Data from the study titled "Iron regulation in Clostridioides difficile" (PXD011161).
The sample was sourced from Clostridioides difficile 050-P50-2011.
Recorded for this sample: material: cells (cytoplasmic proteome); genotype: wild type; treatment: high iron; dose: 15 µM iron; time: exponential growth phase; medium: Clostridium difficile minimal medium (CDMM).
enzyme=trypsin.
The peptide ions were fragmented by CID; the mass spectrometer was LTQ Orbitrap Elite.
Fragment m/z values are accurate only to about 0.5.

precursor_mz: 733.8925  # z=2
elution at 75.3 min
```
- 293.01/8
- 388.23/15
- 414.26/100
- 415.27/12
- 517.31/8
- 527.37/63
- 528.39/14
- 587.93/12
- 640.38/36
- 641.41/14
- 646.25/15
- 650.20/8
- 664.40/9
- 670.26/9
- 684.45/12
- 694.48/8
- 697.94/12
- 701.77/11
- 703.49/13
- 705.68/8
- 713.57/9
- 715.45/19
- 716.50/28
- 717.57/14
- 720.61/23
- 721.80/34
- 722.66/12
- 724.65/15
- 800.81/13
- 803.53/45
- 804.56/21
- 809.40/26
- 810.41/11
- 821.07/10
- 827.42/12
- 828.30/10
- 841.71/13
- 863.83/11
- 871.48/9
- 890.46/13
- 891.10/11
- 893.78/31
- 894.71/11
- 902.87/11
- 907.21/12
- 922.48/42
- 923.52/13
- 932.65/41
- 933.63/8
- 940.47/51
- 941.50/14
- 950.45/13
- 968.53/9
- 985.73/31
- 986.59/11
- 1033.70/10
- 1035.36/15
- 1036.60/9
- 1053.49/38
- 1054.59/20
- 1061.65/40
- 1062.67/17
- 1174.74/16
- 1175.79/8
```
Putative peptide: EYIEEYLLPGIK (0.99)
Share of listed intensity explained: 60%; Bonds covered: 7 of 11
Assigned peaks: {"293.01": "b2", "388.23": "b3-H2O", "414.26": "y4", "415.27": "y4 M+1", "517.31": "b4-H2O", "527.37": "y5", "528.39": "y5 M+1", "587.93": "y10(2+)", "640.38": "y6", "641.41": "y6 M+1", "646.25": "b5-H2O", "664.40": "b5", "803.53": "y7", "804.56": "y7 M+1", "809.40": "b6-H2O", "810.41": "b6-H2O M+1", "827.42": "b6", "922.48": "b7-H2O", "923.52": "b7-H2O M+1", "932.65": "y8", "933.63": "y8 M+1", "940.47": "b7", "941.50": "b7 M+1", "1053.49": "b8", "1054.59": "b8 M+1", "1061.65": "y9", "1062.67": "y9 M+1", "1174.74": "y10", "1175.79": "y10 M+1"}